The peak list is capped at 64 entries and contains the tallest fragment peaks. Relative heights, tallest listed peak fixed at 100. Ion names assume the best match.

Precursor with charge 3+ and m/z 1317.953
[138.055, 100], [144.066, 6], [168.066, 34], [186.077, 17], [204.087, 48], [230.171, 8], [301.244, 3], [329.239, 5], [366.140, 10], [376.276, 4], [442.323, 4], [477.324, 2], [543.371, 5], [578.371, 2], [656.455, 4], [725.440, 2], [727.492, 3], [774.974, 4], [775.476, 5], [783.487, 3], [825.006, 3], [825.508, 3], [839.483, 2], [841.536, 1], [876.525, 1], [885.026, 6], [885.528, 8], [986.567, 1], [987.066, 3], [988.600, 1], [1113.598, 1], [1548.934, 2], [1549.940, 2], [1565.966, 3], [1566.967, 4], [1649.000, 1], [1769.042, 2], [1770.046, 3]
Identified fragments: 376.28 y1; 477.32 y2; 578.37 y3; 725.44 y4; 839.48 y5; 329.24 b1; 442.32 b2; 543.37 b3; 656.46 b4; 727.49 b5; 841.54 b6; 988.60 b7; 301.24 a1; 138.06 HexNAc fragment; 144.07 HexNAc fragment; 168.07 HexNAc-2H2O; 186.08 HexNAc-H2O; 204.09 HexNAc; 366.14 HexHexNAc; 783.49 Y0^2+; 885.03 Y1^2+; 986.57 Y2^2+; 1565.97 Y0; 1769.04 Y1; 230.17 intact tag; 885.53 Y1^2+ isotope; 987.07 Y2^2+ isotope; 1566.97 Y0 isotope; 1770.05 Y1 isotope
Peptide: (tmt)-VLTLANFTTK(tmt), glycosylated (about 2385 Da of glycan, composition uncertain), taking the precursor as the M+1 isotope peak [fairly high]
Neutral mass: 3950.837 Da

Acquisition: Source species: Mus musculus. Triton X-100 insoluble spinal cord fraction, EasyPep trypsin/Lys-C digestion, TMT labelling, pooled, high-pH reversed-phase fractionation into 8 fractions, 135 min nanoLC gradient, Orbitrap Fusion Lumos, MS2 at 50k resolution. Sample details: material: spinal cord, Triton X-100 insoluble fraction; extract: 0.5% Triton X-100 insoluble fraction. The digest was prepared with trypsin. The instrument used was Orbitrap Fusion Lumos.